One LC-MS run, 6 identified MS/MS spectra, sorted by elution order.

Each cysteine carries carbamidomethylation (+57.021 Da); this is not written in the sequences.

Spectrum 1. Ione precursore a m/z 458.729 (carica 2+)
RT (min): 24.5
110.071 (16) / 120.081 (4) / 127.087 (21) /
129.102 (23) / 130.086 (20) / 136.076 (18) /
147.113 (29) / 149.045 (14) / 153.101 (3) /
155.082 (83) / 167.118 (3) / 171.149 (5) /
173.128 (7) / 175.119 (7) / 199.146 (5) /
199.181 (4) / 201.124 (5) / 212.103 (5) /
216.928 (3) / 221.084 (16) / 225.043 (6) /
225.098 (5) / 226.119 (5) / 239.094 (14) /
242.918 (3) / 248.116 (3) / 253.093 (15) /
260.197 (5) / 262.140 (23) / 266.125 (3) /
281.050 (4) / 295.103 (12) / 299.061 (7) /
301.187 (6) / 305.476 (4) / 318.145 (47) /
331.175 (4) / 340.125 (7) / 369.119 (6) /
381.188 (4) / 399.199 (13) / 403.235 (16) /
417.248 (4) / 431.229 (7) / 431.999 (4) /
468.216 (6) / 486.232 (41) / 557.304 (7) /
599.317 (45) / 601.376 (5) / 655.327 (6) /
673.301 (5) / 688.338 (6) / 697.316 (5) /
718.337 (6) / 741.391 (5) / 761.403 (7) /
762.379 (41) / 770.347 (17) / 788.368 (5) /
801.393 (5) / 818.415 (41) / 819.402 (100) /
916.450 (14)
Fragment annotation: y1 147.113, y2 262.140, y3 399.199, y4 486.232, y5 599.317, y6 762.379, y7 819.402, b2 155.082, b3 318.145, b4 431.229, b6 655.327, b7 770.347, y1-H2O 129.102, y1-NH3 130.086, y3-H2O 381.188, y4-H2O 468.216, y7-H2O 801.393, a2 127.087, a4 403.235, precursor 916.450, int(IS-CO) 173.128, int(IS) 201.124, int(SH) 225.098, int(HD) 253.093, int(SHD) 340.125, immonium H 110.071, immonium Y 136.076
Peptide: PGYISHDK
Assignment confidence: 0.99
Modified residues: none
Explained intensity: 72%
Protein: Folliculin (FLCN, Q8NFG4)
Protein's organism: Homo sapiens

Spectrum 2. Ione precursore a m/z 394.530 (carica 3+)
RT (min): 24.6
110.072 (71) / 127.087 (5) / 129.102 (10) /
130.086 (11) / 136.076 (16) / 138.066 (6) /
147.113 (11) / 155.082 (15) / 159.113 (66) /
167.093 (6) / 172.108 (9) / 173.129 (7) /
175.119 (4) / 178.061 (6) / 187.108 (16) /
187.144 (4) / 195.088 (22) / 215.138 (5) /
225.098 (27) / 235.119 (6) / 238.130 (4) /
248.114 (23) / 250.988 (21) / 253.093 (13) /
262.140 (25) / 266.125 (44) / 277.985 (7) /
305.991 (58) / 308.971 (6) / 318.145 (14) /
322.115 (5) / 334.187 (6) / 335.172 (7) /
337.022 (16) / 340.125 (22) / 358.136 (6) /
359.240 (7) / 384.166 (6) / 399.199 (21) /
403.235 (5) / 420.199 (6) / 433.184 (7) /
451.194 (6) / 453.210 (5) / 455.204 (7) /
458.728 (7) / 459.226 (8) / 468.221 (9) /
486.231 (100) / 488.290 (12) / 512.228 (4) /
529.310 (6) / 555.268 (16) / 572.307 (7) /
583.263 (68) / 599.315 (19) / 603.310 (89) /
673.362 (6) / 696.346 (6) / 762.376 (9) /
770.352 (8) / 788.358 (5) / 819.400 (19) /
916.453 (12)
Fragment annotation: y1 147.113, y2 262.140, y3 399.199, y4 486.231, y5 599.315, y6 762.376, y7 819.400, y8 916.453, y8²⁺ 458.728, b3 266.125, b5 420.199, b6 583.263, b7 696.346, y1-H2O 129.102, y1-NH3 130.086, y4-H2O 468.221, b3-H2O 248.114, a3 238.130, a6 555.268, int(PG-CO) 127.087, int(PG) 155.082, int(GH-CO) 167.093, int(GH) 195.088, int(SH) 225.098, int(HP) 235.119, int(HD) 253.093, int(PGY) 318.145, int(SHD-H2O) 322.115, int(SHD) 340.125, int(ISHD) 453.210, int(HPGY) 455.204, immonium H 110.072, immonium Y 136.076, y8²⁺+i 459.226
Peptide: AGHPGYISHDK
Assignment confidence: 0.99
Modified residues: none
Explained intensity: 61%
Protein: Folliculin (FLCN, Q8NFG4)
Protein's organism: Homo sapiens

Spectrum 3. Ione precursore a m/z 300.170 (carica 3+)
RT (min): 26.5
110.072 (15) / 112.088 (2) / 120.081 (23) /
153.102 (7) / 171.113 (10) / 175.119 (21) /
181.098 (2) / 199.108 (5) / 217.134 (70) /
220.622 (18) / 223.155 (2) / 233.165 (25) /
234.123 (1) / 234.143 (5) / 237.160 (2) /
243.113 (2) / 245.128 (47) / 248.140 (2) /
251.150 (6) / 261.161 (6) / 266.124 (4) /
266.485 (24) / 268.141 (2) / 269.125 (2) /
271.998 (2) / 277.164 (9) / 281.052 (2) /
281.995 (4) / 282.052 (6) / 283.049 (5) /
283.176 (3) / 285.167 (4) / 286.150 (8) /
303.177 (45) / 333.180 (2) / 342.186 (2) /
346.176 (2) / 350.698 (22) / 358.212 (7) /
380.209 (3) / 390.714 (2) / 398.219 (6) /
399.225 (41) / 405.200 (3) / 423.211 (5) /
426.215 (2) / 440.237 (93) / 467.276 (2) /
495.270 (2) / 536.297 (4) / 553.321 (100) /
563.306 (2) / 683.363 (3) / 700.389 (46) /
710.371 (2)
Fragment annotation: y1 175.119, y2 303.177, y3 440.237, y3²⁺ 220.622, y4 553.321, y4²⁺ 277.164, y5 700.389, y5²⁺ 350.698, y6²⁺ 399.225, y6³⁺ 266.485, b2 199.108, b3 346.176, y2-H2O 285.167, y2-NH3 286.150, y3-NH3 423.211, y4-NH3 536.297, y5-NH3 683.363, y5-NH3²⁺ 342.186, y6-NH3²⁺ 390.714, b2-H2O 181.098, a2 171.113, int(PF-CO) 217.134, int(LH-CO) 223.155, int(FL-CO) 233.165, int(PF) 245.128, int(LH) 251.150, int(FL) 261.161, int(HQ) 266.124, int(PFL) 358.212, int(FLH) 398.219, int(PFLH) 495.270, immonium H 110.072, immonium R-NH3 112.088, immonium F 120.081
Peptide: TPFLHQR
Assignment confidence: 0.90
Modified residues: none
Explained intensity: 92%
Protein: Folliculin (FLCN, Q8NFG4)
Protein's organism: Homo sapiens

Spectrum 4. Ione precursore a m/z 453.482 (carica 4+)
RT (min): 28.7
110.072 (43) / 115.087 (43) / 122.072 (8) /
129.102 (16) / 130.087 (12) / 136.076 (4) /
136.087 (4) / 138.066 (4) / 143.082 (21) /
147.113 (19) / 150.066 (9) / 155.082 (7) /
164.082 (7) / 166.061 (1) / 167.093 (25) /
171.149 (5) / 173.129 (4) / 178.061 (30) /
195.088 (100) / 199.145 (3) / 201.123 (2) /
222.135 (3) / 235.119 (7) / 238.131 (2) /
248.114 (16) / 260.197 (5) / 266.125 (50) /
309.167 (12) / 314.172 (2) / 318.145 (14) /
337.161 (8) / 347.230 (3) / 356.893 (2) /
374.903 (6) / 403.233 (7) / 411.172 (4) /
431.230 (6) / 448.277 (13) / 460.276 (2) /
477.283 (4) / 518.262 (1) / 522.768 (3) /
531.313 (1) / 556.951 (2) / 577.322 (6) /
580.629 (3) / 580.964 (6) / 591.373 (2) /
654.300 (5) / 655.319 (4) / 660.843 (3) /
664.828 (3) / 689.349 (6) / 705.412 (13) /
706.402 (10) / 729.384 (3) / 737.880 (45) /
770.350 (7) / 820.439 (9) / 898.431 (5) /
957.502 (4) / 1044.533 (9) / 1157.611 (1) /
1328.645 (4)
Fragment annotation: y1 147.113, y2 260.197, y3 347.230, y4 448.277, y5 577.322, y6 705.412, y7 820.439, y8 957.502, y9 1044.533, y9²⁺ 522.768, y10 1157.611, y11²⁺ 660.843, y12²⁺ 689.349, y13²⁺ 737.880, y15³⁺ 556.951, y16³⁺ 580.629, b2 143.082, b4 337.161, b7 654.300, y1-H2O 129.102, y1-NH3 130.087, a2 115.087, a4 309.167, int(PG) 155.082, int(GH-CO) 167.093, int(IS-CO) 173.129, int(GH) 195.088, int(IS) 201.123, int(HP) 235.119, int(AGH) 266.125, int(PGY) 318.145, int(PGYI) 431.230, int(PGYIS) 518.262, int(PGYISH) 655.319, immonium H 110.072, immonium Y 136.076
Peptide: AAGHPGYISHDKETSIK
Assignment confidence: 0.99
Modified residues: none
Explained intensity: 77%
Protein: Folliculin (FLCN, Q8NFG4)
Protein's organism: Homo sapiens

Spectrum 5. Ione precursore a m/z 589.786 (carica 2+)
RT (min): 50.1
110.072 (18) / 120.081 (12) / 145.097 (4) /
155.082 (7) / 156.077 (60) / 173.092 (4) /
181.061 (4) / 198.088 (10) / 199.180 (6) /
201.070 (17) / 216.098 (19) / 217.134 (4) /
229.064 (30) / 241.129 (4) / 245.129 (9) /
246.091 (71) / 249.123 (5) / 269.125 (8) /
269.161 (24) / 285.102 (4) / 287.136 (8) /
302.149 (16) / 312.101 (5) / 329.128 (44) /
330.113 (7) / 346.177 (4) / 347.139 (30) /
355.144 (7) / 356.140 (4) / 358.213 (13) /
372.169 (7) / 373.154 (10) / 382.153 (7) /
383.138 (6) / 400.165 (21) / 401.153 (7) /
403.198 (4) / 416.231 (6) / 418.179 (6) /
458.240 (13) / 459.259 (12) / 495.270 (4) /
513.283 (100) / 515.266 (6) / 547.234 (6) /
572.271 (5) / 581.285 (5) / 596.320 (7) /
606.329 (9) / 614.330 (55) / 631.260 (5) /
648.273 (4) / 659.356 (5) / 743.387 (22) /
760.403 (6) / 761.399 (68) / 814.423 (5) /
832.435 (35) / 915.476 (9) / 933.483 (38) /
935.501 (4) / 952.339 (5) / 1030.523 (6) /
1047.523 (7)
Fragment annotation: y1 156.077, y2 269.161, y3 416.231, y4 513.283, y5 614.330, y6 761.399, y7 832.435, y8 933.483, y9 1047.523, b2 246.091, b3 347.139, b4 418.179, y4-H2O 495.270, y5-H2O 596.320, y6-H2O 743.387, y7-H2O 814.423, y8-H2O 915.476, y8-H2O²⁺ 458.240, y9-H2O²⁺ 515.266, b2-NH3 229.064, b3-H2O 329.128, b3-NH3 330.113, b4-H2O 400.165, b4-NH3 401.153, b5-H2O 547.234, int(TA-CO) 145.097, int(TA-H2O) 155.082, int(TA) 173.092, int(NT-H2O) 198.088, int(NT) 216.098, int(PF-CO) 217.134, int(PF) 245.129, int(FT) 249.123, int(NTA-H2O) 269.125, int(NTA) 287.136, int(FTP) 346.177, int(PFL) 358.213, int(TPFL) 459.259, immonium H 110.072, immonium F 120.081
Peptide: MNTAFTPFLH
Assignment confidence: 0.99
Modified residues: none
Explained intensity: 84%
Protein: Folliculin (FLCN, Q8NFG4)
Protein's organism: Homo sapiens

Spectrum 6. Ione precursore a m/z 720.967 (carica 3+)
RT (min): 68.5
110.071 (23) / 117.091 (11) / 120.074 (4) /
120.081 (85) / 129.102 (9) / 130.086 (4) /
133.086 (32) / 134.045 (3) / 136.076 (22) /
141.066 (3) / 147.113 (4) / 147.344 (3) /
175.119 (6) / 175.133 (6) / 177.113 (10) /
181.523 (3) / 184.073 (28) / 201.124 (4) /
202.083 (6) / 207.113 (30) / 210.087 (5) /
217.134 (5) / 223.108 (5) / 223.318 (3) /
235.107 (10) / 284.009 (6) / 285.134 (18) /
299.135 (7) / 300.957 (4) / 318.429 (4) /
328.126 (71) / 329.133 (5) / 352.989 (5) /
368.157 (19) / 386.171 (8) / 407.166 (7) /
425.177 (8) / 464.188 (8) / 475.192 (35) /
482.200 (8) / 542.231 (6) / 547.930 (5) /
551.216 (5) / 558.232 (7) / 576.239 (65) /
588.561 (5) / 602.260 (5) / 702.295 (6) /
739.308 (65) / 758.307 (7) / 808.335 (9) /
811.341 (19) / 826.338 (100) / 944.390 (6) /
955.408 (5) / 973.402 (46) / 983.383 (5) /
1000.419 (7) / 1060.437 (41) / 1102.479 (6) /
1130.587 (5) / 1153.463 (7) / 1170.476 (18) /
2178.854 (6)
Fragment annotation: y1 134.045, y3 328.126, y4 475.192, y5 576.239, y6 739.308, y7 826.338, y8 973.402, y9 1060.437, y13²⁺ 702.295, b3 202.083, b4 299.135, b5 386.171, b11 758.307, b14 1000.419, y5-H2O 558.232, y7-H2O 808.335, y8-H2O 955.408, b3-H2O 184.073, b5-H2O 368.157, b6-H2O 425.177, b7-H2O 482.200, b12-H2O 811.341, b14-NH3 983.383, b16-H2O 1170.476, int(SF-CO) 207.113, int(SF) 235.107, int(FH) 285.134, immonium H 110.071, immonium F 120.081, immonium Y 136.076
Peptide: GSGPSGGSGGGANGTSFSYTFHGD
Assignment confidence: 0.99
Modified residues: none
Explained intensity: 78%
Protein: DnaJ homolog subfamily B member 1 (DNAJB1, P25685)
Protein's organism: Homo sapiens

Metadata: Source species: Homo sapiens. MS/MS fragmentation: HCD.